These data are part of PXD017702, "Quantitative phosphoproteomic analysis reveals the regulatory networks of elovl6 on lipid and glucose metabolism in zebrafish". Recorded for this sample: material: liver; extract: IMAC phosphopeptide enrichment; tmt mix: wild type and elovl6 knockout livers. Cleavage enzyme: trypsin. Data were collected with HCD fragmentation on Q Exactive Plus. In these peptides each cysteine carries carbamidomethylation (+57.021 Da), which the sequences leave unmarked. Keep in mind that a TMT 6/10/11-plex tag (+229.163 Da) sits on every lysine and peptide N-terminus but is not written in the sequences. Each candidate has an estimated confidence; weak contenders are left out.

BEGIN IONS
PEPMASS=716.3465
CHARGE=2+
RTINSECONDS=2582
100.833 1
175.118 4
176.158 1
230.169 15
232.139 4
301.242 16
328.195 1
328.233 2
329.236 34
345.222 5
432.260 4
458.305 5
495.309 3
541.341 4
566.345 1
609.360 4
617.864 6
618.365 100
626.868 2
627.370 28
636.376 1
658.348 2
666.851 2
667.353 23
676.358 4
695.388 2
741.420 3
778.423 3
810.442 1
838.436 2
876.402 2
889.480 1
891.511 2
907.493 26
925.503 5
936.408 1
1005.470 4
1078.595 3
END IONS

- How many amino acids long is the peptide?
  The peptide is 10 residues long.

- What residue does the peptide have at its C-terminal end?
  R = arginine.

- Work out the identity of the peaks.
  y1 175.118, intact tag 230.169, y2 232.139, a1 301.242, y3-NH3 328.195, b1 329.236, y3 345.222, y4 458.305, b3-H3PO4 495.309, y5-H3PO4 541.341, b4-H3PO4 566.345, p-H3PO4++ 667.353, b5-H3PO4 695.388, y7-H3PO4 741.420, b6-H3PO4 876.402, y9-H3PO4 1005.470

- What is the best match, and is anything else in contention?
  #1 VPS[+79.9663]AET[+79.9663]ILGR | 0.99

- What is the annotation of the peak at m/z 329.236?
  The ion at m/z 329.236 is b1, corresponding to the first residue (V), charge 1+.

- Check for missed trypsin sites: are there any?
  Missed cleavages: none.

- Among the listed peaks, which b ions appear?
  b1.

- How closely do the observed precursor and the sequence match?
  The calculated m/z is 716.3460, so the error is +0.7 ppm.